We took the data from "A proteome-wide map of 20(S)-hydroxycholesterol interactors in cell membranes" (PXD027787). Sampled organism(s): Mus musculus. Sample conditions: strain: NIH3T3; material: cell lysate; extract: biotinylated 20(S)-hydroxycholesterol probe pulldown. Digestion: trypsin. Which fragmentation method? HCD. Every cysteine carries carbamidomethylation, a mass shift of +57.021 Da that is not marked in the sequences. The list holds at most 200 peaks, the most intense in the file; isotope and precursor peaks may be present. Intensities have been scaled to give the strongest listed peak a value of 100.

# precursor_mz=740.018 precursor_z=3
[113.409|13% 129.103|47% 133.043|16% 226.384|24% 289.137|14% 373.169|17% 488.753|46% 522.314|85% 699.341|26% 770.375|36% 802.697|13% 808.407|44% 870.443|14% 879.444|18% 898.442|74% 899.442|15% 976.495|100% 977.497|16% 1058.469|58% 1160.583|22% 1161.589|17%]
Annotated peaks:
522.314 → y4
808.407 → y8
879.444 → y9 +A
976.495 → y10 +P
488.753 → y10^2
1160.583 → y12 +PS
699.341 → b6
770.375 → b7 +A
898.442 → b8 +Q
1058.469 → b9 +C
870.443 → a8
133.043 → imm(C(cam))
899.442 → b8 M+1
977.497 → y10 M+1
1161.589 → y12 M+1
Possible identities:
1. RLEDQGAQCPSPAGGGDPLHR, 0.90
Mods: only the fixed ones; Chemical formula: C90H144N32O32S; Theoretical neutral mass: 2217.0345 Da; Share of listed intensity explained: 82%; Source protein: Polycystin-2 (Pkd2, O35245); Protein positions: 154-174; Species: Mus musculus; Observed mass: 2217.032 Da; Order not fixed by the main ion series: R1-G6, P10-S11, G14-D17, P18-R21